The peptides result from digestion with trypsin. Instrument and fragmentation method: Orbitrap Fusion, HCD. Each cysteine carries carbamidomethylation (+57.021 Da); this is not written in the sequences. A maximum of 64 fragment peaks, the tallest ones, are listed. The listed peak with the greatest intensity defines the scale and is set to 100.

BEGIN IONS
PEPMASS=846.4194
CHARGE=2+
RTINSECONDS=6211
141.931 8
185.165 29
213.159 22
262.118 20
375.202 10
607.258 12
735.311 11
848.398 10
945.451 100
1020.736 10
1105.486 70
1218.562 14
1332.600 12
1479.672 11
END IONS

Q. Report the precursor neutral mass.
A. Taking the proton mass 1.00728 off the m/z and then multiplying by 2 gives 1690.824 Da.

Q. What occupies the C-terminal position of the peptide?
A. K, lysine.

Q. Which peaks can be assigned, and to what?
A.
185.17,a2
213.16,b2
262.12,FN internal
375.20,FNL internal
607.26,y5
735.31,y6
848.40,y7
945.45,y8
1105.49,y9
1218.56,y10
1332.60,y11
1479.67,y12

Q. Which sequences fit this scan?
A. IVFNLCPLQTEDDK
Est. probability: 99%
Also possible: nothing close

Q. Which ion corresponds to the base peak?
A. For m/z 945.451, the assignment is y8: the last 8 residues (PLQTEDDK), charge 1+.

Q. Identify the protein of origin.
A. Gem-associated protein 5 (GEMIN5, Q8TEQ6), residues 336 to 349.

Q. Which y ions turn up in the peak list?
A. y5, y6, y7, y8, y9, y10, y11 and y12.

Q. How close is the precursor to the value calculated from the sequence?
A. Taking 846.4191 as the calculated m/z, the error equals +0.4 ppm.